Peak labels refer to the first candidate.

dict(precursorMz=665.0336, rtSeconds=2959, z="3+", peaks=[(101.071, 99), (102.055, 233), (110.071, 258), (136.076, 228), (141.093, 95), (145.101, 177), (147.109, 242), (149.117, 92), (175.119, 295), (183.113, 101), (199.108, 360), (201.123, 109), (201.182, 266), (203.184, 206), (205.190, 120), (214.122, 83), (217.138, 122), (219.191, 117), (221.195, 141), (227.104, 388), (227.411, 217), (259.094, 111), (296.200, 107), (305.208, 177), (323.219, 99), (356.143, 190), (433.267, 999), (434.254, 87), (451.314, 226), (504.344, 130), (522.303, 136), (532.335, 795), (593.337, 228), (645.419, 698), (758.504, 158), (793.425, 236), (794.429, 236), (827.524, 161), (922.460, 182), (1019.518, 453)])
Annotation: 433.267 (b1+), 532.335 (b2+), 645.419 (b3+), 1019.518 (y9+), 227.104 (internal-EP), 199.108 (internal-EP-CO), 175.119 (y1+), 794.429 (y7+ iso1), 793.425 (y7+), 102.055 (immonium E), 136.076 (immonium Y), 593.337 (y5+), 356.143 (internal-EPE), 922.460 (y8+), 827.524 (b5-H2O+), 758.504 (b4+), 522.303 (y4+), 504.344 (a2+), 259.094 (internal-EE), 201.123 (internal-LS), 183.113 (internal-LS-H2O), 101.071 (immonium Q)
Call: (itraq8)-QVLLSEPEEAAALYR
Match confidence: confident
Alternative assignments: nothing close
Modified residues: an iTRAQ 8-plex tag on the N-terminus; Theoretical neutral mass: 1992.0835 Da; Share of listed intensity explained: 70%; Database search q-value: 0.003; From protein: acylaminoacyl-peptidase (A0A8C2SL01); Protein positions: 4-18; Organism: Capra hircus; Stretches of unproven order: S5-E6, E9-A10, A12-Y14

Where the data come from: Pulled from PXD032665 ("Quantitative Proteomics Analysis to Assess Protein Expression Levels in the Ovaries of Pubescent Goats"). The sample was prepared from Capra hircus. Sample details: strain: Anhui white goat; material: ovary; itraq mix: prepubertal and pubertal ovaries. The peptides result from digestion with trypsin. Measurements were performed with Q Exactive HF as the instrument.